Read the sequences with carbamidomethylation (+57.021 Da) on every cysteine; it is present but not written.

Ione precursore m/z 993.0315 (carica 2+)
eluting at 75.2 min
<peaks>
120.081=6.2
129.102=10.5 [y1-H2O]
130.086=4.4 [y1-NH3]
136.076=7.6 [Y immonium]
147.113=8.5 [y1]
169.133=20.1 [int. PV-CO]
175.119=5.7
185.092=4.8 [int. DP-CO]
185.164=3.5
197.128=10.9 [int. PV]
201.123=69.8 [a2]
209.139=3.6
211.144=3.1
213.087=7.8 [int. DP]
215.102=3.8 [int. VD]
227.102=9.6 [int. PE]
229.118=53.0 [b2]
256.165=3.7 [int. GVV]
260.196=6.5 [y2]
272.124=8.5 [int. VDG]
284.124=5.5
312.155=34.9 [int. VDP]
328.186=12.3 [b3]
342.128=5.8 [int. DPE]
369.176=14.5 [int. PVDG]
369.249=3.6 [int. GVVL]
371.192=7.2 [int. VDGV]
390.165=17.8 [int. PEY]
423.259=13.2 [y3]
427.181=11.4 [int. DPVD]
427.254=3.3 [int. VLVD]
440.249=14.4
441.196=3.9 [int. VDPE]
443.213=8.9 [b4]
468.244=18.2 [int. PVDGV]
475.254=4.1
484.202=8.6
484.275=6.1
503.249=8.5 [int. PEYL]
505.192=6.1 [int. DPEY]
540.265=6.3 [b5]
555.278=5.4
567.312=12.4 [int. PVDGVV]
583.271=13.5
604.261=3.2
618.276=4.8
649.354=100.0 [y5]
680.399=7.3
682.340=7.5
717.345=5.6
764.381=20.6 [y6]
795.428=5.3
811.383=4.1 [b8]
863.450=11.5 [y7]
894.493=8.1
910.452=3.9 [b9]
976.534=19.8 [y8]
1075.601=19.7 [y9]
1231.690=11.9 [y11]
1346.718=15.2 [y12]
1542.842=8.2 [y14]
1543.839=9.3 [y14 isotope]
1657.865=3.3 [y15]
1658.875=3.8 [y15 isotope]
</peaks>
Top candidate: DLVDPVDGVVLVDPEYLK
Estimated confidence: 99%
Competing matches: none in contention
Elemental formula: C91H145N19O30
Theoretical neutral mass: 1984.0405 Da
Mass error: +4.0 ppm
Share of listed intensity explained: 84%
From protein: Beta-arrestin-1 (ARRB1, P49407)

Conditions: Species sampled: Homo sapiens. The sample: clinical group: histologically normal; time: fetal; material: liver; extract: basic reversed-phase peptide fractionation; method: basic reversed-phase fractionation, LTQ Orbitrap Elite; fraction: 06. Method used for fragmentation: HCD.